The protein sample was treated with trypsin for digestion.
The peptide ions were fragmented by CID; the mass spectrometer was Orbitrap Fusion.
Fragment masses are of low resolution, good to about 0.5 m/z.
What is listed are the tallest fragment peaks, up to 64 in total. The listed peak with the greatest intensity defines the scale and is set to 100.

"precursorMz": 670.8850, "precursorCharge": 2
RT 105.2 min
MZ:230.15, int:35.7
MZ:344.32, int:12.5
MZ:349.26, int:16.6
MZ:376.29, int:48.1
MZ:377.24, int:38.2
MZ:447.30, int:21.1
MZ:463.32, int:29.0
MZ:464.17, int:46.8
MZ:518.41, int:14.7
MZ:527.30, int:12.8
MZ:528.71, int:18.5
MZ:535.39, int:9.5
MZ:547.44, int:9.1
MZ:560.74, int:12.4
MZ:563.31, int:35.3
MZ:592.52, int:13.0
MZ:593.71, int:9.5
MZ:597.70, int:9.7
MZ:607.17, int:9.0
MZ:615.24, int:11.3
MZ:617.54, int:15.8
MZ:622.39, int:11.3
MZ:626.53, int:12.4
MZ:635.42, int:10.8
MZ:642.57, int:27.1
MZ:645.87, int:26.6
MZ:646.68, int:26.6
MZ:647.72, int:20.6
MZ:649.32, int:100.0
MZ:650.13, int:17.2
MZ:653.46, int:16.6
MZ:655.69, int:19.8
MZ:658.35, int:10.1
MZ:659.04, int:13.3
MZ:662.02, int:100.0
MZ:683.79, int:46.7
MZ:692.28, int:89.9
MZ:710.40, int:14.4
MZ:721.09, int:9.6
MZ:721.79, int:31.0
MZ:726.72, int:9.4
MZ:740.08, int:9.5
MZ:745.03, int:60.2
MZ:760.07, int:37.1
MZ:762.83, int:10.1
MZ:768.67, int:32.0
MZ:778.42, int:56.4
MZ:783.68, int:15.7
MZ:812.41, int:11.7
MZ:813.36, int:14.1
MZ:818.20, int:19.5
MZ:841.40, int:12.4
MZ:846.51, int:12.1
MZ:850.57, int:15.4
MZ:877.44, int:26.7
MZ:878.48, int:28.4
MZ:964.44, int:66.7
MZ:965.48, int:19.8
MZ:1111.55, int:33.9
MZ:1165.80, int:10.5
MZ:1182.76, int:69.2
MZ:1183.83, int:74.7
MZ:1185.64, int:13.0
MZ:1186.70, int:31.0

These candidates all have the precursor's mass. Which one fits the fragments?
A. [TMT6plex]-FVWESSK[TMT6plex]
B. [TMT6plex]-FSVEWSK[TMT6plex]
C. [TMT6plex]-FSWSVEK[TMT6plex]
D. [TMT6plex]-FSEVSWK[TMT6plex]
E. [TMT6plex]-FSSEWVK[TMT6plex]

B, [TMT6plex]-FSVEWSK[TMT6plex]. A count of matched b and y ions gives 7 for A, 11 for B, 7 for C, 9 for D and 6 for E.

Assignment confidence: confident, 99%
Fragment matches: 649.32 (y3), 662.02 (parent-H2O++), 692.28 (b4), 964.44 (y6), 778.42 (y4), 376.29 (y1), 464.17 (b2), 563.31 (b3), 463.32 (y2), 878.48 (b5), 877.44 (y5), 650.13 (y3 isotope), 349.26 (a1), 535.39 (a3)